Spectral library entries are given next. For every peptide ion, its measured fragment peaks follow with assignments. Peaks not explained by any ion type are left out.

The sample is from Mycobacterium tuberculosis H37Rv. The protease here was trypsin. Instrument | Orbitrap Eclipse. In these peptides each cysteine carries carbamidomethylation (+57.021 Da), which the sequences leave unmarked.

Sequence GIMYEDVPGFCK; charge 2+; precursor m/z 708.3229
608.288 1.00 (y5)
143.118 0.36 (a2)
951.423 0.31 (y8)
136.075 0.31 (immonium Y)
120.081 0.27 (immonium F)
307.144 0.25 (y2)
302.156 0.19 (b3)
147.113 0.18 (y1)
171.112 0.16 (b2)
690.331 0.14 (y6-NH3)
130.086 0.09 (y1-NH3)
Assignment confidence: 99%

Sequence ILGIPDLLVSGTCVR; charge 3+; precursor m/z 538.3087
679.321 1.00 (y6)
778.390 0.43 (y7)
592.289 0.30 (y5)
722.447 0.30 (b7)
326.172 0.21 (internal IPD)
609.359 0.18 (b6)
199.180 0.17 (a2)
439.257 0.16 (internal IPDL)
835.531 0.12 (b8)
227.176 0.11 (b2)
284.197 0.11 (b3)
535.265 0.10 (y4)
661.307 0.10 (y6-H2O)
175.118 0.10 (y1)
213.087 0.09 (internal PD)
201.123 0.08 (internal DL-CO)
694.451 0.07 (a7)
891.474 0.06 (y8)
760.386 0.06 (y7-H2O)
229.120 0.04 (internal DL)
Assignment confidence: 99%

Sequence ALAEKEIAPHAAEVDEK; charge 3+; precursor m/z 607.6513
157.133 1.00 (a2)
258.145 0.78 (y2-H2O)
276.156 0.67 (y2)
129.102 0.56 (y1-H2O)
995.480 0.52 (y9)
761.369 0.48 (y7)
185.128 0.46 (b2)
498.244 0.35 (y9²⁺)
690.334 0.34 (y6)
642.346 0.29 (b6)
826.470 0.27 (b8)
530.794 0.26 (b10²⁺)
898.426 0.24 (y8)
130.086 0.22 (y1-NH3)
256.166 0.21 (b3)
1066.518 0.21 (y10)
147.113 0.21 (y1)
110.071 0.20 (immonium H)
201.087 0.20 (internal AE)
818.918 0.18 (y15²⁺)
235.119 0.17 (internal PH)
773.399 0.17 (b15²⁺)
449.718 0.16 (y8²⁺)
546.613 0.16 (y15³⁺ iso1)
458.227 0.14 (internal AEKE)
719.379 0.14 (y13²⁺ iso1)
391.182 0.14 (y3)
442.266 0.13 (internal LAEK)
755.428 0.13 (b7)
207.124 0.13 (internal PH-CO)
490.256 0.12 (y4)
718.876 0.12 (y13²⁺)
546.279 0.11 (y15³⁺)
329.183 0.11 (internal AEK)
624.334 0.11 (b6-H2O)
1179.595 0.10 (y11)
566.313 0.10 (b11²⁺)
385.209 0.09 (b4)
619.302 0.09 (y5)
506.237 0.09 (internal PHAAE)
923.516 0.08 (b9)
666.354 0.08 (b13²⁺)
1290.624 0.08 (y12-H2O)
601.828 0.08 (b12²⁺)
645.824 0.07 (y12-H2O²⁺)
173.092 0.07 (internal AE-CO)
306.156 0.07 (internal APH)
1161.583 0.07 (y11-H2O)
783.404 0.07 (y14²⁺)
272.125 0.06 (internal AAE)
581.298 0.06 (y11-H2O²⁺)
369.178 0.06 (internal EKE-H2O)
590.307 0.06 (y11²⁺)
314.173 0.06 (internal LAE)
387.188 0.06 (internal EKE)
654.825 0.05 (y12²⁺)
373.173 0.05 (y3-H2O)
311.171 0.04 (internal AEK-H2O)
357.214 0.04 (a4)
Assignment confidence: 99%

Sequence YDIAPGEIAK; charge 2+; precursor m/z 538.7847
614.351 1.00 (y6)
136.075 0.48 (immonium Y)
685.388 0.48 (y7)
279.098 0.40 (b2)
517.295 0.32 (y5)
798.472 0.27 (y8)
129.102 0.25 (y1-H2O)
251.102 0.24 (a2)
397.209 0.16 (internal DIAP)
392.182 0.14 (b3)
913.498 0.14 (y9)
284.124 0.14 (internal PGE)
468.246 0.12 (internal PGEIA)
307.679 0.11 (y6²⁺)
147.113 0.08 (y1)
355.162 0.08 (internal APGE)
226.118 0.07 (internal APG)
200.140 0.07 (y2-H2O)
331.235 0.06 (y3)
130.086 0.06 (y1-NH3)
201.123 0.05 (y2-NH3)
339.203 0.04 (internal IAPG)
218.152 0.04 (y2)
Assignment confidence: 99%

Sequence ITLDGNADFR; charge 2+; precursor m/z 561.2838
794.345 1.00 (y7)
907.431 0.42 (y8)
175.119 0.40 (y1)
322.189 0.40 (y2)
187.144 0.34 (a2)
679.314 0.28 (y6)
215.139 0.24 (b2)
1008.482 0.23 (y9)
197.128 0.22 (b2-H2O)
120.081 0.19 (immonium F)
Assignment confidence: 99%